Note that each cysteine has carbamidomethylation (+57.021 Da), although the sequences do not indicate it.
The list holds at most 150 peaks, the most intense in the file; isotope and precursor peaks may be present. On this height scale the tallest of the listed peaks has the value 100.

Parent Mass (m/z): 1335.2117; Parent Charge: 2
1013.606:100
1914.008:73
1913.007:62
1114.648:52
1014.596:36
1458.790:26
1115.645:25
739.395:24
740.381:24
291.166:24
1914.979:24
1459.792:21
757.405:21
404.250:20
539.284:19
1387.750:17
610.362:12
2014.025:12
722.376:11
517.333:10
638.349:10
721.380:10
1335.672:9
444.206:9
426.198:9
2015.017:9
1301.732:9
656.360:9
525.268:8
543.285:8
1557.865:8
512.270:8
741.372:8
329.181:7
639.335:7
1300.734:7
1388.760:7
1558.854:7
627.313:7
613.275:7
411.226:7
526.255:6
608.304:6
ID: VDLNTLTPEEVASWTPGQTLLLSGK, probability 0.99
Elemental formula: C119H193N29O40
Matched intensity: 79%
Backbone bonds with an ion: 12 of 24
Stretches of unproven order: V1-T5, P8-E10, P16-L20, S23-K25
Peak identities:
* 291.17 = y3
* 329.18 = int. LNT
* 404.25 = y4
* 444.21 = int. DLNT
* 517.33 = y5
* 525.27 = b5-H2O
* 526.26 = b5-NH3
* 543.29 = b5
* 638.35 = b6-H2O
* 639.34 = b6-NH3
* 656.36 = b6
* 721.38 = y14-NH3²⁺
* 739.40 = b7-H2O
* 740.38 = b7-NH3
* 757.41 = b7
* 1013.61 = y10
* 1114.65 = y11
* 1115.65 = y11 iso1
* 1300.73 = y12
* 1301.73 = y12 iso1
* 1387.75 = y13
* 1388.76 = y13 iso1
* 1458.79 = y14
* 1459.79 = y14 iso1
* 1557.87 = y15
* 1913.01 = y18
* 1914.01 = y18 iso1
* 2014.03 = y19
* 2015.02 = y19 iso1

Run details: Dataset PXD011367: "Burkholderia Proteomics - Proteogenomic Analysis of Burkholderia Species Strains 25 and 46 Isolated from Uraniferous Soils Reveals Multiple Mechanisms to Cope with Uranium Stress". Species of origin: Burkholderia sp. H5.7(2011). Two Burkholderia strains isolated from uranium-contaminated soil were grown in microcosms with or without uranyl nitrate to study how they cope with uranium stress. Cell proteomes from treated and untreated cultures at day 1, the time of maximum uranium depletion, were compared by label-free shotgun proteomics alongside genome sequencing. Experimental condition: strain: SRS-46; genome: SAMN08567954; material: cells; treatment: untreated (no uranium); dose: 0 µM uranium; time: 1 day; medium: 4 M medium with 0.04% yeast extract. Proteins were cut into peptides with trypsin. Data were collected on Q Exactive.